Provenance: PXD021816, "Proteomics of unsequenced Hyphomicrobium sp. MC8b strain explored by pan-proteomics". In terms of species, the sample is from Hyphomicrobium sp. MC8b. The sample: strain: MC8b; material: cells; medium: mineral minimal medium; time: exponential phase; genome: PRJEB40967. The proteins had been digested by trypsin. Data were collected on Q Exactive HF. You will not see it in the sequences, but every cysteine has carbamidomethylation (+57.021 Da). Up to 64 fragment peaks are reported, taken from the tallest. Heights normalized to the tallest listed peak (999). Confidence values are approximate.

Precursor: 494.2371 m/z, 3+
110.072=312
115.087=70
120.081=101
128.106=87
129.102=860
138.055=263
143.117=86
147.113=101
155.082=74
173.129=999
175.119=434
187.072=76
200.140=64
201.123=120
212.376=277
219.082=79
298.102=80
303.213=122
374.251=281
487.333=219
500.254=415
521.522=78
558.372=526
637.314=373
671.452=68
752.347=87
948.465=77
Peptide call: SIAM[Oxidation]NPVDHPNGGR [90%]
PTMs: oxidation on M4; Formula: C60H97N21O21S; Calculated monoisotopic mass: 1479.6889 Da; Error: +0.4 ppm; Cleavages seen: 6 of 13; Neutral mass: 1479.689 Da; Order not fixed by the main ion series: S1-I2, A3-N5, P6-V7, P10-G13
Peak assignments: 175.12: y1 +R; 500.25: y5; 637.31: y6 +H; 752.35: y7 +D; 948.47: y9 +PV; 201.12: b2 +SI; 173.13: a2; 219.08: internal AM[Oxidation]; 110.07: H immonium
Probably co-isolated: EGEIAIAKR, 2+, precursor 493.79. Ions: 187.07: b2; 303.21: y2; 374.25: y3; 487.33: y4; 558.37: y5; 671.45: y6